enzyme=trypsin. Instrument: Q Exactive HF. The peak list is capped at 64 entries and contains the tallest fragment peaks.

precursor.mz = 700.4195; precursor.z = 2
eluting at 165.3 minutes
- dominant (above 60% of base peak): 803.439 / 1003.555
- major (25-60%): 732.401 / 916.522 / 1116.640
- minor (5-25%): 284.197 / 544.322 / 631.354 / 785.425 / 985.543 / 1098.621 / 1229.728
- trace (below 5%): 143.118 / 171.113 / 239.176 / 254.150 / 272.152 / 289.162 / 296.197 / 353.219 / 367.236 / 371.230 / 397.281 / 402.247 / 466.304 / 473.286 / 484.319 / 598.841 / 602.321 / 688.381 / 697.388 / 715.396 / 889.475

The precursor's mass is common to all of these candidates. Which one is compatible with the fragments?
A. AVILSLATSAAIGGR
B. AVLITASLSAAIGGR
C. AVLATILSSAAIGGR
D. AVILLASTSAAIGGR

It's A: AVILSLATSAAIGGR.

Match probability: 0.99
Peak labels: 143.118 is a2 | 171.113 is b2 | 284.197 is b3 | 289.162 is y3 | 397.281 is b4 | 402.247 is y4 | 466.304 is b5-H2O | 473.286 is y5 | 484.319 is b5 | 544.322 is y6 | 631.354 is y7 | 732.401 is y8 | 785.425 is y9-H2O | 803.439 is y9 | 916.522 is y10 | 985.543 is y11-H2O | 1003.555 is y11 | 1098.621 is y12-H2O | 1116.640 is y12 | 1229.728 is y13